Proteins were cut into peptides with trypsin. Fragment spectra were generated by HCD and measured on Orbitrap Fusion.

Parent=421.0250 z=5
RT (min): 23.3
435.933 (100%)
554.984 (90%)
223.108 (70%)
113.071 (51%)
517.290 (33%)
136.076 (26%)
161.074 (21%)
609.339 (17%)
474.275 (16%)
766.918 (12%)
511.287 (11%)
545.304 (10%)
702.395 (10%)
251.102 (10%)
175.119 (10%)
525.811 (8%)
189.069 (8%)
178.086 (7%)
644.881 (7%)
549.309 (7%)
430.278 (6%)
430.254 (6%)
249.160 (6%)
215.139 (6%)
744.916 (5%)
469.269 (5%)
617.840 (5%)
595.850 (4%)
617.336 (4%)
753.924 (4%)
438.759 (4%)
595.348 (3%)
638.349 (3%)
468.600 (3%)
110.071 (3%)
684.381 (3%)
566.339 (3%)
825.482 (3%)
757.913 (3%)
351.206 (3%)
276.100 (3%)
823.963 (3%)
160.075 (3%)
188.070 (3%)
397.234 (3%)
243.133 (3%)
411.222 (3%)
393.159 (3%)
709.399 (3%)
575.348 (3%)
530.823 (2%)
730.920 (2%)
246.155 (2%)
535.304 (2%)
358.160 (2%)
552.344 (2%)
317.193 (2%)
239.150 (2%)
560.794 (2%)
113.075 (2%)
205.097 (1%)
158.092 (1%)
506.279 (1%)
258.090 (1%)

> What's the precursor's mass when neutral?
2100.089 Da [(m/z − 1.00728) × 5].

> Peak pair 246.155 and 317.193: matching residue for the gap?
The interval measures 71.038 and matches alanine (A), residue mass 71.037.

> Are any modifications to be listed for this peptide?
None to report.

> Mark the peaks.
175.119 (y1+ +R), 246.155 (y2+ +A), 317.193 (y3+ +A), 430.278 (y4+ +L), 545.304 (y5+ +D), 351.206 (y6++ +R), 469.269 (y8++ +VH), 525.811 (y9++ +L), 435.933 (y11+++ +VR), 474.275 (y12+++ +D), 517.290 (y13+++ +E), 554.984 (y14+++ +L), 609.339 (y15+++ +Y), 638.349 (y16+++ +S), 189.069 (b2+ +GM), 276.100 (b3+ +S), 158.092 (y1-NH3+), 684.381 (y6-NH3+), 411.222 (y7-NH3++), 595.348 (y10-NH3++), 644.881 (y11-NH3++), 702.395 (y12-NH3++), 766.918 (y13-NH3++), 258.090 (b3-H2O+), 161.074 (a2+), 215.139 (int LE-CO), 223.108 (int SY-CO), 243.133 (int LE), 251.102 (int SY), 358.160 (int LED), 110.071 (immonium H), 136.076 (immonium Y), 595.850 (y10-NH3++ isotope)

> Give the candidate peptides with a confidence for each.
GMSYLEDVRLVHRDLAAR
Reliability: 99%

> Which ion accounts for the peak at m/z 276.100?
That's b3+ at m/z 276.100, in other words the first 3 residues (GMS), charge 1+.

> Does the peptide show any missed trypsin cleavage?
2, namely after R9 and R13.

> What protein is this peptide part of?
Receptor tyrosine-protein kinase erbB-2 (ERBB2, P04626), residues 832 to 849.